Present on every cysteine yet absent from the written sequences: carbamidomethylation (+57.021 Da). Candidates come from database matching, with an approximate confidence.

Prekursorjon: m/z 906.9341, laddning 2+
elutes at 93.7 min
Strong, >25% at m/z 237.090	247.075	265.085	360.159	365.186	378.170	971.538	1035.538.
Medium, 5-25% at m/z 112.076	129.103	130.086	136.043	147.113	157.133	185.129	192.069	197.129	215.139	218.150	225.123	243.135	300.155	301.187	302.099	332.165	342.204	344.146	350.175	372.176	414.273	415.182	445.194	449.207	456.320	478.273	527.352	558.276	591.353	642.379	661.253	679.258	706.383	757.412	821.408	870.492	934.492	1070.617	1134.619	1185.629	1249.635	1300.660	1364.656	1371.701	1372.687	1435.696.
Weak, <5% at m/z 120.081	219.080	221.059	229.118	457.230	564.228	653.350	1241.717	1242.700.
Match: M[+31.9898]TLADDVTLDDLIM[+15.9949]AK
Conf.: 90%
Monoisotopic mass: 1811.8533 Da
Precursor error: +0.2 ppm
Explained intensity: 90%
Observed mass: 1811.854 Da
Residues whose order the peaks leave open: M1-T2
Ions assigned: y1 (147.11), y2 (218.15), y3 (365.19), y4 (478.27), y5 (591.35), y6 (706.38), y7 (821.41), y8 (934.49), y9 (1035.54), y11 (1249.64), y12 (1364.66), y13 (1435.70), b2 (265.09), b3 (378.17), b4 (449.21), b5 (564.23), b6 (679.26), y1-H2O (129.10), y1-NH3 (130.09), y3-CH4SO (301.19), y4-CH4SO (414.27), y5-CH4SO (527.35), y6-CH4SO (642.38), y7-CH4SO (757.41), y8-CH4SO (870.49), y9-CH4SO (971.54), y11-CH4SO (1185.63), y12-CH4SO (1300.66), y13-CH4SO (1371.70), b2-H2O (247.08), b3-H2O (360.16), b6-H2O (661.25), a1 (136.04), a2 (237.09), a3 (350.18), int. LA-CO (157.13), int. LA (185.13), int. TL-H2O (197.13), int. TL (215.14), int. M[+15.9949]A (219.08), int. LD (229.12), int. LAD (300.16), int. ADD (302.10), int. IM[+15.9949]A (332.17), int. DLI (342.20), int. LDD (344.15), int. LADD (415.18), int. TLDD (445.19), int. LDDL (457.23)

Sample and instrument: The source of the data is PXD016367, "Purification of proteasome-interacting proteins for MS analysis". The origin of the sample is Homo sapiens. The sample: strain: HCT116; material: cells; genotype: PSMD6-EGFP-3xFLAG knock-in (homozygous); treatment: formaldehyde cross-linking 0.2%; extract: anti-FLAG pull-down, FLAG peptide elution. Peptides were generated by digestion with trypsin. The fragmentation method was HCD, and the measurements were made on Q Exactive.